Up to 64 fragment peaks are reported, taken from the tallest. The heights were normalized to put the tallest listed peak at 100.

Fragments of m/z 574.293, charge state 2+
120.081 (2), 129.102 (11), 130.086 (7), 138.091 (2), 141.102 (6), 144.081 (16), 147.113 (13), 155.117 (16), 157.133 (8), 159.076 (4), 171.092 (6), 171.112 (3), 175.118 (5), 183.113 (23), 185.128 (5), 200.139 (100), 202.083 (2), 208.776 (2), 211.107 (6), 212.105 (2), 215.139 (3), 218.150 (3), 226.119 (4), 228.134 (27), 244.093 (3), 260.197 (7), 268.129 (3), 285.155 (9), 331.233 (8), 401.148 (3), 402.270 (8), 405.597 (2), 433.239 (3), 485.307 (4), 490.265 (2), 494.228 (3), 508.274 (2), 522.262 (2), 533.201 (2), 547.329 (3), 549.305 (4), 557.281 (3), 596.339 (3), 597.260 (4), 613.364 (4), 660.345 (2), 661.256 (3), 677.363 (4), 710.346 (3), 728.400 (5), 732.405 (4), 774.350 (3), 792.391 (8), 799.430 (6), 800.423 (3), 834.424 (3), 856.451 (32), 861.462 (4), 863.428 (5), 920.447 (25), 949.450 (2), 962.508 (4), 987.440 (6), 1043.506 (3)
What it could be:
1) NLGADQM(+15.99)AALK	99%
Mods: oxidation on M7; Formula: C47H82N14O17S; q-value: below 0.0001; Stretches of unproven order: N1-L2
Ion assignments:
120.081 2 ?
129.102 11 y1-H2O
130.086 7 y1-NH3
138.091 2 ?
141.102 6 ?
144.081 16 ?
147.113 13 y1
155.117 16 ?
157.133 8 int(AL-CO)
159.076 4 ?
171.092 6 ?
171.112 3 int(LG)
175.118 5 ?
183.113 23 ?
185.128 5 int(AL)
200.139 100 a2
202.083 2 ?
208.776 2 ?
211.107 6 b2-NH3
212.105 2 ?
215.139 3 ?
218.150 3 ?
226.119 4 ?
228.134 27 b2
244.093 3 int(DQ)
260.197 7 y2
268.129 3 b3-NH3
285.155 9 b3
331.233 8 y3
401.148 3 ?
402.270 8 y4
405.597 2 ?
433.239 3 ?
485.307 4 y5-CH4SO
490.265 2 ?
494.228 3 ?
508.274 2 ?
522.262 2 ?
533.201 2 ?
547.329 3 ?
549.305 4 y5
557.281 3 ?
596.339 3 ?
597.260 4 ?
613.364 4 y6-CH4SO
660.345 2 ?
661.256 3 ?
677.363 4 y6
710.346 3 ?
728.400 5 ?
732.405 4 ?
774.350 3 ?
792.391 8 y7
799.430 6 y8-CH4SO
800.423 3 ?
834.424 3 ?
856.451 32 y9-CH4SO
861.462 4 ?
863.428 5 y8
920.447 25 y9
949.450 2 ?
962.508 4 ?
987.440 6 ?
1043.506 3 ?

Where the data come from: The enzyme used for digestion was trypsin. Peptides were fragmented with HCD and the spectra were recorded on Q Exactive.